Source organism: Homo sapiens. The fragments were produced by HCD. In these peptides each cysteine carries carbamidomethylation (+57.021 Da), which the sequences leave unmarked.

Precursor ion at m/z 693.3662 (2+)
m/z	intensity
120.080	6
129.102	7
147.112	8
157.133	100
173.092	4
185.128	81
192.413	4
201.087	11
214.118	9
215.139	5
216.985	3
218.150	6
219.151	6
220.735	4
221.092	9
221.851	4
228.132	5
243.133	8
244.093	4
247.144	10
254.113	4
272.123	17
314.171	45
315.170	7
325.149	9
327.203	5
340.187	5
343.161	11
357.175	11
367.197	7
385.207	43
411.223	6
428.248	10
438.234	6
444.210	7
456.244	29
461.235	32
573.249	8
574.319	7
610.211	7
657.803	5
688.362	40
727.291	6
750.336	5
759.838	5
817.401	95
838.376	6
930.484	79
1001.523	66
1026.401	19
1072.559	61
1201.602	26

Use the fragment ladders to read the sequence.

Precursor m/z = 693.3662, charge = 2+, neutral mass = 1384.718 Da.

y-ion series, C-terminus onward, starting at 19.018 (water plus a proton):
y1 147.112: +128.094 = K
y2 218.150: +71.038 = A
y4 461.235: +243.085 = a mass that would fit D + Q, or E + N, or G + W
y5 574.319: +113.084 = L/I
y6 688.362: +114.043 = N
y7 817.401: +129.039 = E
y8 930.484: +113.083 = L/I
y9 1001.523: +71.039 = A
y10 1072.559: +71.036 = A
y11 1201.602: +129.043 = E
Subtracting the last y ion from MH+: 184.12 = a mass that would fit A + L/I

b ions: N-terminus first, starting mass one proton (1.007):
b2 185.128: +184.121 = a mass that would fit A + L/I
b3 314.171: +129.043 = E
b4 385.207: +71.036 = A
b5 456.244: +71.037 = A

Sequence with mass gaps: (184.121 Da)EAALENL(243.085 Da)AK. Any L could be I.

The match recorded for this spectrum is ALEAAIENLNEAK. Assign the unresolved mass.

Gap 184.121 -> AL (184.121)
Gap 243.085 -> NE (243.086)
The whole peptide comes to 1384.720 Da, against 1384.718 measured.

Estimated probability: 99%
Annotated peaks:
147.112  y1
218.150  y2
461.235  y4
574.319  y5
688.362  y6
817.401  y7
930.484  y8
1001.523  y9
1072.559  y10
1201.602  y11
185.128  b2
314.171  b3
385.207  b4
456.244  b5
129.102  y1-H2O
444.210  y4-NH3
367.197  b4-H2O
438.234  b5-H2O
157.133  a2
428.248  a5
173.092  int. EA-CO
201.087  int. EA
215.139  int. LE-CO
228.132  int. NL
243.133  int. LE
244.093  int. EN
254.113  int. EAA-H2O
272.123  int. EAA
357.175  int. IEN